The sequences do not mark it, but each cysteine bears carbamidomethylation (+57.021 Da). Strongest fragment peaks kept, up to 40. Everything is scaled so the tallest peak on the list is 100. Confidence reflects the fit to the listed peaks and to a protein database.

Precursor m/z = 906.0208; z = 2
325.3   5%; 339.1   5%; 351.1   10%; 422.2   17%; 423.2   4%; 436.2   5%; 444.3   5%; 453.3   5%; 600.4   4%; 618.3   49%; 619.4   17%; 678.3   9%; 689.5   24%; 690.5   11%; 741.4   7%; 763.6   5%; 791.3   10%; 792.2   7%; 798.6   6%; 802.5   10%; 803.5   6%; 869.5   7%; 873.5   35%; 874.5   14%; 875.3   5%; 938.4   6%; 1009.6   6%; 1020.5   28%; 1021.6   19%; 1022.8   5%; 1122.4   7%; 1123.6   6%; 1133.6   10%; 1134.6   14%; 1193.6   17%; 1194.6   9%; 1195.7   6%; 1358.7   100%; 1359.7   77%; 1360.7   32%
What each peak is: y3 +GFK at 351.1; y4 +A at 422.2; y6 +PV at 618.3; y7 +A at 689.5; y8 +L at 802.5; y9 +A at 873.5; y10 +F at 1020.5; y11 +L at 1133.6; y13 +PQ at 1358.7; b4 at 453.3; b6 +PQ at 678.3; b7 +L at 791.3; b8 +F at 938.4; b9 +A at 1009.6; b11 +LA at 1193.6; y6-H2O at 600.4; b4-NH3 at 436.2; y4+i at 423.2; y6+i at 619.4; y7+i at 690.5; y8+i at 803.5; y9+i at 874.5; y10+i at 1021.6; b11+i at 1194.6; y13+i at 1359.7
Peptide: [Gln->pyro-Glu]-QNVKPQLFALAPVAGFK
Assignment confidence: firm, 99%
Also possible: n/a
Mods: cyclisation to pyroglutamate on the N-terminus; Formula: C87H135N21O21; Calculated mass: 1810.0141 Da; Precursor error: +7.1 ppm; Explained intensity: 81%; Backbone bonds with an ion: 9 of 16; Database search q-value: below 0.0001; Source protein: N-acetylmuramoyl-L-alanine amidase AmiC (amiC, P63883); Location: 119-135; Neutral mass: 1810.027 Da; Residues whose order the peaks leave open: Q1-K4, P5-Q6, P12-V13, G15-K17

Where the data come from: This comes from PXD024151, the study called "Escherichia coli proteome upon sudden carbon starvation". Species sampled: Escherichia coli. Experimental condition: material: cells. Digested with trypsin. Spectra were acquired by CID fragmentation; the instrument was LTQ Orbitrap Elite. Fragment m/z values are accurate only to about 0.5.